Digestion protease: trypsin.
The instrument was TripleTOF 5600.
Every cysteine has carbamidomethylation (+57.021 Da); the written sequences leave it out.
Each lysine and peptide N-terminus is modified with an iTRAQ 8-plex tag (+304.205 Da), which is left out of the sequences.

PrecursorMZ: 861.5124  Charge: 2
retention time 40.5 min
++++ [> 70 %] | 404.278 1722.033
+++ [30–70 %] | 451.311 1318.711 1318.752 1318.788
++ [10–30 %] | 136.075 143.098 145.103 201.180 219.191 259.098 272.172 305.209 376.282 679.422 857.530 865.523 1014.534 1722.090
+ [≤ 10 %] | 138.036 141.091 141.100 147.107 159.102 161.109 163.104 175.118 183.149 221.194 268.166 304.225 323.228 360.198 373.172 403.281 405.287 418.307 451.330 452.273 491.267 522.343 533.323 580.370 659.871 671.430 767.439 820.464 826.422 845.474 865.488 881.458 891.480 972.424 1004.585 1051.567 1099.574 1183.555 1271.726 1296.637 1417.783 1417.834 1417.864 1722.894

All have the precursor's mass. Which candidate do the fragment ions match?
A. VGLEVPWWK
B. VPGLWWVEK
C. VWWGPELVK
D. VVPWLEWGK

The peptide is VPGLWWVEK (B).

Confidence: 98%
Identified fragments: 305.209 = intact tag | 376.282 = a1 | 404.278 = b1 | 451.311 = y1 | 580.370 = y2 | 659.871 = y8^2 | 671.430 = b4 | 679.422 = y3 | 857.530 = b5 | 865.523 = y4 | 1051.567 = y5 | 1271.726 = b8 | 1318.752 = y8